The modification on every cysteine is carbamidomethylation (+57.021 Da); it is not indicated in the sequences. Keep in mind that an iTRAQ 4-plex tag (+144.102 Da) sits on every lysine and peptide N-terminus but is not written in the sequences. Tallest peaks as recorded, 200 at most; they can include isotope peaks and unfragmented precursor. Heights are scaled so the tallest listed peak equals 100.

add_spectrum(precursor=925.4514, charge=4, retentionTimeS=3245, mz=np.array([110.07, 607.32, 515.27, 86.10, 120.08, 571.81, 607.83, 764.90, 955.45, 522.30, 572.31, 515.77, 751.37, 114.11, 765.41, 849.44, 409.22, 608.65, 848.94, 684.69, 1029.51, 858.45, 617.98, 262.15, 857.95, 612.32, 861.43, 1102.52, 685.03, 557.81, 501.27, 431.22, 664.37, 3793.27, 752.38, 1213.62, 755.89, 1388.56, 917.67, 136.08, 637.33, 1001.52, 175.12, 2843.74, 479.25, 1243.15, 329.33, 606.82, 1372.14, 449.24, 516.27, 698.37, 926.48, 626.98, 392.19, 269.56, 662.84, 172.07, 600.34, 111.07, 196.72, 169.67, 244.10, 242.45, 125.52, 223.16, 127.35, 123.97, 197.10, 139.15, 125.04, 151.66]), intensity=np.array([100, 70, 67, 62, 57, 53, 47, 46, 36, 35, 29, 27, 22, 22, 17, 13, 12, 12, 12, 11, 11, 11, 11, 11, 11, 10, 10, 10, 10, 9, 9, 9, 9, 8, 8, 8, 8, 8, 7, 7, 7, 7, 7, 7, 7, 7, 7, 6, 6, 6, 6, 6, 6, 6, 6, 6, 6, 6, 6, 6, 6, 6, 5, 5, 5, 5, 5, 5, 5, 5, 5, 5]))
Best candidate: ENRPGYPAIAISDVSHISCVGNDFGFNDIFSR
Certainty: 99%
Molecular formula: C160[13C]3H244N45[15N]O51S
Calculated mass: 3697.7705 Da
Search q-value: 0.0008
Peak labels: 86.10 -> imm. L/I, 110.07 -> imm. H, 111.07 -> imm. H M+1, 114.11 -> reporter, 120.08 -> imm. F, 136.08 -> imm. Y, 172.07 -> int(GN), 175.12 -> y1, 262.15 -> y2, 392.19 -> y3-NH3, 409.22 -> y3, 431.22 -> b6++, 515.27 -> b8++, 515.77 -> b8++ M+1, 516.27 -> b8++ M+2, 522.30 -> y4, 571.81 -> b9++, 607.32 -> b10++, 607.83 -> b10++ M+1, 617.98 -> b16+++, 637.33 -> y5, 684.69 -> b18+++, 685.03 -> b18+++ M+1, 698.37 -> b5, 751.37 -> y6, 755.89 -> b13-H2O++, 764.90 -> b13++, 848.94 -> b15-H2O++, 849.44 -> b15-H2O++ M+1, 857.95 -> b15++, 858.45 -> b15++ M+1, 861.43 -> b6, 955.45 -> y8, 1001.52 -> a8, 1029.51 -> b8, 1102.52 -> y9, 1213.62 -> b10

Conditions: Sample details: organism: Helicobacter pylori. The peptides come from proteins digested with trypsin.